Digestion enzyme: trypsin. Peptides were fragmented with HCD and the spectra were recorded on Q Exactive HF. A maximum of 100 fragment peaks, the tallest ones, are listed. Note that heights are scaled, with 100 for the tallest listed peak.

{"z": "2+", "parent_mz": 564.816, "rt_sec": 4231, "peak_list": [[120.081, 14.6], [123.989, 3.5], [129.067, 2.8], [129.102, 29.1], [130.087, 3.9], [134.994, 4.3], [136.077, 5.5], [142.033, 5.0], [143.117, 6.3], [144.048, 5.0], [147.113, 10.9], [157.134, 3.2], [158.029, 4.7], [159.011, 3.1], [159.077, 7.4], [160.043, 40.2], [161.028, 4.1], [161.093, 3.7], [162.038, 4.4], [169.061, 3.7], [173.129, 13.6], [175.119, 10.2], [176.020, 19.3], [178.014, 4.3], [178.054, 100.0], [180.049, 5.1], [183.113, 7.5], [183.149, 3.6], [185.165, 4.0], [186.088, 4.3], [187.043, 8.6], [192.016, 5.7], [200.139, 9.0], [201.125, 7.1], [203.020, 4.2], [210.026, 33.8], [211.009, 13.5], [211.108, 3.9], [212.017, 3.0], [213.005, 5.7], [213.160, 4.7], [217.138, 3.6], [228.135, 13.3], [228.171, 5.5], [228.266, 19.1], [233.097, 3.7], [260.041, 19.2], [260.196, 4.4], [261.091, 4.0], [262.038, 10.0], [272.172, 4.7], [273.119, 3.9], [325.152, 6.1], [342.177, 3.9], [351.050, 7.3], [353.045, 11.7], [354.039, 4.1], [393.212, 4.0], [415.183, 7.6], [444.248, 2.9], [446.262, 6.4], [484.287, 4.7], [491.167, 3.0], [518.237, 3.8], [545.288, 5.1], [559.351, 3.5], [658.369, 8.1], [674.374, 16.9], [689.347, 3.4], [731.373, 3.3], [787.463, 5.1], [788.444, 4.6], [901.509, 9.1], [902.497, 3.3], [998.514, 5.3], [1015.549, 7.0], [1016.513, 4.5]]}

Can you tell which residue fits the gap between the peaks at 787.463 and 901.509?
The two peaks differ by 114.046; this matches asparagine (N), residue mass 114.043.

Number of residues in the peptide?
Peptide length = 9 residues.

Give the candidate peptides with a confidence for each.
LNNIDLE[Carbamidomethyl]LK, probability 90%

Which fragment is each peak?
147.113 is y1, 260.196 is y2, 446.262 is y3, 559.351 is y4, 674.374 is y5, 787.463 is y6, 901.509 is y7, 1015.549 is y8, 228.135 is b2, 342.177 is b3, 129.102 is y1-H2O, 130.087 is y1-NH3, 998.514 is y8-NH3, 211.108 is b2-NH3, 325.152 is b3-NH3, 200.139 is a2

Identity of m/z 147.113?
The ion y1 accounts for m/z 147.113: the last residue (K), charge 1+.

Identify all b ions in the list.
b2 and b3.

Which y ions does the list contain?
y1, y2, y3, y4, y5, y6, y7 and y8.